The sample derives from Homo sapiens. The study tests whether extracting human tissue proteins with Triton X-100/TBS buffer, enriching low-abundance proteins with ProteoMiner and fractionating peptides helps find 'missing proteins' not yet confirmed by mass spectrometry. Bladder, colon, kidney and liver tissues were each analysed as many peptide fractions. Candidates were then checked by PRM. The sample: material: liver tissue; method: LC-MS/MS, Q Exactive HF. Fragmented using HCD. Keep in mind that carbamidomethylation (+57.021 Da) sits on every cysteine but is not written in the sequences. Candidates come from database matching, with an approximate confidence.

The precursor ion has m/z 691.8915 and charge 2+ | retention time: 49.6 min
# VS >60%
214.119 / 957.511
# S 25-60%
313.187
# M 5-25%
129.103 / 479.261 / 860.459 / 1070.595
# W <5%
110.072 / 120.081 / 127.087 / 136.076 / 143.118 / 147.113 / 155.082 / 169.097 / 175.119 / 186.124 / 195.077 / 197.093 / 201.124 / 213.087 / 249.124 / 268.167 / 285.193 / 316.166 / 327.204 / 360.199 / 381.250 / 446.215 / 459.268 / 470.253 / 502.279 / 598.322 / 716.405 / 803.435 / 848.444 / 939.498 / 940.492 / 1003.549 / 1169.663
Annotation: 175.119 -> y1 +R, 360.199 -> y3 +GQ, 459.268 -> y4 +V, 716.405 -> y7 +GSL, 803.435 -> y8 +S, 860.459 -> y9 +G, 957.511 -> y10 +P, 479.261 -> y10(2+), 1070.595 -> y11 +L, 1169.663 -> y12 +V, 214.119 -> b2 +VN, 313.187 -> b3 +V, 939.498 -> y10-18, 940.492 -> y10-17, 470.253 -> y10-18(2+), 197.093 -> b2-17, 186.124 -> a2, 285.193 -> a3, 127.087 -> internal PG-28, 155.082 -> internal PG, 201.124 -> internal SL, 268.167 -> internal LPG, 327.204 -> internal NVL
Call: VNVLPGSGSLVGQR
Probability: 99%
Competing matches: -
Mods: none
Formula: C59H103N19O19
Mass error: +0.5 ppm
From protein: Cytosolic 10-formyltetrahydrofolate dehydrogenase (ALDH1L1, O75891)
Location: 623-636
Precursor neutral mass: 1381.768 Da